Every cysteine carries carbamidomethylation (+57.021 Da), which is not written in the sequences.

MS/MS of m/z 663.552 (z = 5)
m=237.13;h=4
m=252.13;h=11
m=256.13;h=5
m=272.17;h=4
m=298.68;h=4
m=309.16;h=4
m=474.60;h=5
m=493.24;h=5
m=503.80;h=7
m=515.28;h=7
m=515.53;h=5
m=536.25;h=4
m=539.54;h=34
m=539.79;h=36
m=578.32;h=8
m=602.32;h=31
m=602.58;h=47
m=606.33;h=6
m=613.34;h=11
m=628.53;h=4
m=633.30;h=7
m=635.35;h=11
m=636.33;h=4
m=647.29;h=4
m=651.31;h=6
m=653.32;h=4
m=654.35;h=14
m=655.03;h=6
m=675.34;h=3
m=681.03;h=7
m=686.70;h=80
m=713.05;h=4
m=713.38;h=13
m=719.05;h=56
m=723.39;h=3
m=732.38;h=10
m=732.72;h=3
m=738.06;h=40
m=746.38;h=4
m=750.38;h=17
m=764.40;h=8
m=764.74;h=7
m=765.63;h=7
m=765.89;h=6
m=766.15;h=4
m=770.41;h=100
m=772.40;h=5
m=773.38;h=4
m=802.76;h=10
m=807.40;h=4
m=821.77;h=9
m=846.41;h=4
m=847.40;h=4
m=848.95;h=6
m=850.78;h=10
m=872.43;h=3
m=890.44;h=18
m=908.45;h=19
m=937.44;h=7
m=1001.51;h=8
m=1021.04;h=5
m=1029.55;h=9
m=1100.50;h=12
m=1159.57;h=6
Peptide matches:
1. TGPPGPSGISGPPGPPGPAGKEGLRGPRGDQGPVGR	strong, 90%
Modified residues: none | Molecular formula: C142H229N47O45 | Explained intensity: 56% | From protein: Collagen alpha-2(I) chain (COL1A2, P08123) | Residues: 795-830 | Protein's organism: Homo sapiens | Measured neutral mass: 3312.724 Da | Order not fixed by the main ion series: T1-P3, P4-G8, P18-E22, G23-D30, Q31-R36
Interpreted peaks:
m=237.13;h=4 "unassigned"
m=252.13;h=11 "internal-GPP"
m=256.13;h=5 "b3"
m=272.17;h=4 "unassigned"
m=298.68;h=4 "unassigned"
m=309.16;h=4 "internal-GPPG"
m=474.60;h=5 "y14(3+)"
m=493.24;h=5 "internal-PPGPSG"
m=503.80;h=7 "unassigned"
m=515.28;h=7 "unassigned"
m=515.53;h=5 "unassigned"
m=536.25;h=4 "unassigned"
m=539.54;h=34 "unassigned"
m=539.79;h=36 "unassigned"
m=578.32;h=8 "unassigned"
m=602.32;h=31 "unassigned"
m=602.58;h=47 "unassigned"
m=606.33;h=6 "unassigned"
m=613.34;h=11 "y6"
m=628.53;h=4 "unassigned"
m=633.30;h=7 "b8-H2O"
m=635.35;h=11 "y19(3+)"
m=636.33;h=4 "unassigned"
m=647.29;h=4 "unassigned"
m=651.31;h=6 "b8"
m=653.32;h=4 "unassigned"
m=654.35;h=14 "y20(3+)"
m=655.03;h=6 "unassigned"
m=675.34;h=3 "unassigned"
m=681.03;h=7 "unassigned"
m=686.70;h=80 "y21(3+)"
m=713.05;h=4 "unassigned"
m=713.38;h=13 "unassigned"
m=719.05;h=56 "y22(3+)"
m=723.39;h=3 "unassigned"
m=732.38;h=10 "unassigned"
m=732.72;h=3 "unassigned"
m=738.06;h=40 "y23(3+)"
m=746.38;h=4 "b9-H2O"
m=750.38;h=17 "unassigned"
m=764.40;h=8 "b9"
m=764.74;h=7 "unassigned"
m=765.63;h=7 "unassigned"
m=765.89;h=6 "unassigned"
m=766.15;h=4 "unassigned"
m=770.41;h=100 "y24(3+)"
m=772.40;h=5 "unassigned"
m=773.38;h=4 "unassigned"
m=802.76;h=10 "y25(3+)"
m=807.40;h=4 "unassigned"
m=821.77;h=9 "y26(3+)"
m=846.41;h=4 "unassigned"
m=847.40;h=4 "unassigned"
m=848.95;h=6 "unassigned"
m=850.78;h=10 "y27(3+)"
m=872.43;h=3 "unassigned"
m=890.44;h=18 "b11-H2O"
m=908.45;h=19 "b11"
m=937.44;h=7 "unassigned"
m=1001.51;h=8 "unassigned"
m=1021.04;h=5 "y21-NH3(2+)"
m=1029.55;h=9 "y21(2+)"
m=1100.50;h=12 "unassigned"
m=1159.57;h=6 "b14"

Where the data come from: The sample under study is from Homo sapiens. Experimental condition: strain: primary adipose-derived stem cells; medium: StemPro E8 serum- and albumin-free medium; time: 24 h preconditioning; method: nanoUPLC C18 reversed phase, Q Exactive Plus, positive mode, label-free. Proteins were digested with trypsin. The peptide ions were fragmented by HCD.